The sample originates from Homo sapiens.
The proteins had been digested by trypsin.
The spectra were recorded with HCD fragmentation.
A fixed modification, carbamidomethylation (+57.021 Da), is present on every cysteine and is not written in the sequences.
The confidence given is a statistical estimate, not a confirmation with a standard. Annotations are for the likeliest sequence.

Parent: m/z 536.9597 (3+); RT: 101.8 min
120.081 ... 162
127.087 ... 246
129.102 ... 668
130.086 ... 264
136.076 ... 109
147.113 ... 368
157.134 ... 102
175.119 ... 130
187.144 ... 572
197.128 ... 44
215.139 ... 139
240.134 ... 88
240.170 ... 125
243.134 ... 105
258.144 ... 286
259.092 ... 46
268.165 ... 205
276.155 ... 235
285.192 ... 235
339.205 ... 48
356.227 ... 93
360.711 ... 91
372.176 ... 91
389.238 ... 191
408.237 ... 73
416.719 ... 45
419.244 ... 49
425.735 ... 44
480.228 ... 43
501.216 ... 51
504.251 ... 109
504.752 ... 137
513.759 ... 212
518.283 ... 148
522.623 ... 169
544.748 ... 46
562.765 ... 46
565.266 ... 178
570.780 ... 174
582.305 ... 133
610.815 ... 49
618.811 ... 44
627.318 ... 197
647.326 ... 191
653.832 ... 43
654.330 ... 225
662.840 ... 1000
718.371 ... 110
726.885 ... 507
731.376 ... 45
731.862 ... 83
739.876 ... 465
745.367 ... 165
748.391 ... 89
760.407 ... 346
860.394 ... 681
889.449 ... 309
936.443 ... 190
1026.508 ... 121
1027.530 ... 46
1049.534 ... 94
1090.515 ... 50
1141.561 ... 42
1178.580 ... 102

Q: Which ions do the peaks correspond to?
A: 662.840 -> y11++; 129.102 -> a1; 726.885 -> y12++; 147.113 -> y1; 760.407 -> y6; 889.449 -> y7; 258.144 -> y2-H2O; 130.086 -> y1-NH3; 276.155 -> y2; 285.192 -> b2; 654.330 -> y11-NH3++; 513.759 -> y8++; 268.165 -> b2-NH3; 627.318 -> y10++; 647.326 -> y5; 389.238 -> y3; 570.780 -> y9++; 518.283 -> y4; 504.752 -> y8-H2O++; 1026.508 -> y8; 718.371 -> y12-NH3++; 243.134 -> internal-EI; 356.227 -> b3; 372.176 -> internal-EIE; 360.711 -> b6++; 501.216 -> internal-EIEE; 610.815 -> b10++; 339.205 -> b3-NH3; 259.092 -> internal-EE; 416.719 -> b7-NH3++; 618.811 -> y10-NH3++; 653.832 -> y11-H2O++

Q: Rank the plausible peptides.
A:
1. [Carbamyl]-IKALNHEIEELEK (prob. 0.99)
Another precursor seems to contribute: TLDYYMLR, 2+, precursor 537.77. Ions: 175.119 -> y1; 215.139 -> b2; 419.244 -> y3; 582.305 -> y4; 745.367 -> y5; 860.394 -> y6